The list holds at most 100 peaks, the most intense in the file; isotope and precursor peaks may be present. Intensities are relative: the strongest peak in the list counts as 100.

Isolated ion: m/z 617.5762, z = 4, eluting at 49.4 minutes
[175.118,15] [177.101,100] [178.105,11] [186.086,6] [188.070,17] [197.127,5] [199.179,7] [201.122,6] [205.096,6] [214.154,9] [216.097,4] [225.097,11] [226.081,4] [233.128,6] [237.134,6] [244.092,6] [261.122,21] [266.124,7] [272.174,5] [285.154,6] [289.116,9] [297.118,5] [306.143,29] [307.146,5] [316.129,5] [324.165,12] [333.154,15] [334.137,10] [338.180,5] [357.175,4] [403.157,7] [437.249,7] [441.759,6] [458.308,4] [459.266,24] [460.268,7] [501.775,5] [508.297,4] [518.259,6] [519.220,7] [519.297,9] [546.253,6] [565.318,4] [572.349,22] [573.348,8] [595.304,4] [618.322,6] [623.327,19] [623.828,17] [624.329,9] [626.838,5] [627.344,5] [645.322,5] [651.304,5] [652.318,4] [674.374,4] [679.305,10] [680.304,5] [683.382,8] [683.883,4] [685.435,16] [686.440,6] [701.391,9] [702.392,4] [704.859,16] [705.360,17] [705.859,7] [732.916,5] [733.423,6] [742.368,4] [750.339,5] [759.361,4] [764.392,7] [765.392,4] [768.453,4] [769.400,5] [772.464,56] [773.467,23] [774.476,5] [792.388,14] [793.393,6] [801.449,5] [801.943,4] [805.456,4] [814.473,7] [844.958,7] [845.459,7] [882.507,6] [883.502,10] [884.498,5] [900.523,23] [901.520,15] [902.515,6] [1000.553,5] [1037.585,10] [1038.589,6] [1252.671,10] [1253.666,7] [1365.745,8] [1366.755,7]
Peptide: (cam)-FENAFLSHVISQHQSLLGNIR
Match confidence: 85%
Mods: carbamidomethylation on the N-terminus; Formula: C110H171N33O32; Precursor mass error: -0.4 ppm; Share of listed intensity explained: 65%; Bonds covered: 15 of 20; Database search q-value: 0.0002
Assigned peaks: 177.10 -> a1 | 772.46 -> y7 | 306.14 -> a2 | 459.27 -> y4 | 900.52 -> y8 | 773.47 -> y7 isotope | 572.35 -> y5 | 685.44 -> y6 | 901.52 -> y8 isotope | 175.12 -> y1 | 333.15 -> NAF internal | 324.17 -> SHV internal | 178.11 -> a1 isotope | 225.10 -> SH internal | 883.50 -> y8-NH3 | 1037.59 -> y9 | 334.14 -> b2 | 1252.67 -> y11 | 519.30 -> y9²⁺ | 1365.75 -> y12 | 573.35 -> y5 isotope | 683.38 -> y12²⁺ | 844.96 -> y15²⁺ | 519.22 -> b4 | 437.25 -> LSHV internal | 1253.67 -> y11 isotope | 845.46 -> y15²⁺ isotope | 266.12 -> QH internal | 1366.76 -> y12 isotope | 460.27 -> y4 isotope | 201.12 -> LS internal | 205.10 -> b1 | 186.09 -> NA internal | 686.44 -> y6 isotope | 882.51 -> y8-H2O | 237.13 -> HV internal | 1038.59 -> y9 isotope | 441.76 -> y8-H2O²⁺ | 244.09 -> EN internal | 733.42 -> y13²⁺ isotope | 285.15 -> LGN internal | 732.92 -> y13²⁺ | 316.13 -> b2-H2O | 884.50 -> y8-NH3 isotope | 801.45 -> y14²⁺ | 774.48 -> y7 2nd isotope | 307.15 -> a2 isotope | 627.34 -> y11²⁺ isotope | 626.84 -> y11²⁺ | 338.18 -> LSH internal | 683.88 -> y12²⁺ isotope | 674.37 -> y12-H2O²⁺ | 226.08 -> EN-H2O internal | 801.94 -> y14²⁺ isotope | 216.10 -> SQ internal

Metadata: Enzyme used for proteolysis: trypsin. Fragmentation used: HCD.